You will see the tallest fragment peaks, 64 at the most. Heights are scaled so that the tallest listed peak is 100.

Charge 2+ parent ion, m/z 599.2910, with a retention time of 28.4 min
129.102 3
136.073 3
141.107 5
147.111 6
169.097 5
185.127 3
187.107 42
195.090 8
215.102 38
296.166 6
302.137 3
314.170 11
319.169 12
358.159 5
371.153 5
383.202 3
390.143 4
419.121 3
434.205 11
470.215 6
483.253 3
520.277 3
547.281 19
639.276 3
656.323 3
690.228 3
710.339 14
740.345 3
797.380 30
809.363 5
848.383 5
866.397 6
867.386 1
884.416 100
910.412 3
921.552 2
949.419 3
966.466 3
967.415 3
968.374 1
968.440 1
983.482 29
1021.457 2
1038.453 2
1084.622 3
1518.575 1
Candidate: DVVSSYLDSGR
Estimated confidence: 0.99
Other contenders: nothing close
Modified residues: none
Formula: C50H80N14O20
Calculated mass: 1196.5673 Da
Share of listed intensity explained: 74%
Bonds covered: 7 of 10
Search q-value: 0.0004
Organism: Cicer arietinum
Precursor neutral mass: 1196.567 Da
Identified fragments: {"319.169": "y3", "434.205": "y4", "547.281": "y5", "710.339": "y6", "797.380": "y7", "884.416": "y8", "983.482": "y9", "215.102": "b2", "314.170": "b3", "866.397": "y8-H2O", "867.386": "y8-NH3", "966.466": "y9-NH3", "296.166": "b3-H2O", "187.107": "a2", "136.073": "Y immonium"}

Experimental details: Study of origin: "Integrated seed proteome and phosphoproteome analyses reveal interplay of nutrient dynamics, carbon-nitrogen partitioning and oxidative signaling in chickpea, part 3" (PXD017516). The sample derives from Cicer arietinum. enzyme=trypsin. Measured on TripleTOF 6600.